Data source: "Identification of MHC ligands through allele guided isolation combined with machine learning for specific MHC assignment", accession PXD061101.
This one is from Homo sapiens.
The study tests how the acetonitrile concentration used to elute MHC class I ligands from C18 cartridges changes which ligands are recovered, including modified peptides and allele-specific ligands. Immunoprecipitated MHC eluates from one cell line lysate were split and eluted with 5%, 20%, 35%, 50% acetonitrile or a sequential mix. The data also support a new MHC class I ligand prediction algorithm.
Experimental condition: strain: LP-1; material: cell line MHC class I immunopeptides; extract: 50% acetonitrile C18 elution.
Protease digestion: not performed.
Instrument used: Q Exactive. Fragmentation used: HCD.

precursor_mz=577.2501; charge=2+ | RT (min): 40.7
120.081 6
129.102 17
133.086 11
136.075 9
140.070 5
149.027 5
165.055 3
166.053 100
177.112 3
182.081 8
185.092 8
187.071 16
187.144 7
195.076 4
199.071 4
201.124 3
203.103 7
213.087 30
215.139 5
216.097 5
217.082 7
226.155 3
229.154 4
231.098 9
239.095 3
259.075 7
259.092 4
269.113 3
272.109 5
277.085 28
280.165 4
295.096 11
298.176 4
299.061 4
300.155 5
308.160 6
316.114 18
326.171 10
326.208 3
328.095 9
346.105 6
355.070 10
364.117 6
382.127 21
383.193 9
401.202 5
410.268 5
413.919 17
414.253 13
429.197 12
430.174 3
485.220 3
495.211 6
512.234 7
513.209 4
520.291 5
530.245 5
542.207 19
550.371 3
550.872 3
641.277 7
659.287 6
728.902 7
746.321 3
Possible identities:
1. ETIGEEISEM(ox) - 99%
Backbone bonds with an ion: 7 of 9
From protein: F-box only protein 38 (FBXO38, Q6PIJ6)
Position in protein: 1148-1157
Protein's organism: Homo sapiens
Order taken from the database: E1-T2, I3-G4
Annotation:
166.053  y1
295.096  y2
382.127  y3
495.211  y4
231.098  b2
401.202  b4
530.245  b5
659.287  b6
277.085  y2-H2O
364.117  y3-H2O
746.321  y7-CH4SO
213.087  b2-H2O
326.171  b3-H2O
383.193  b4-H2O
512.234  b5-H2O
641.277  b6-H2O
203.103  a2
187.071  int GE
187.144  int TI-CO
199.071  int SE-H2O
201.124  int IS
215.139  int TI
217.082  int SE
259.092  int EE
300.155  int IGE
316.114  int GEE
429.197  int IGEE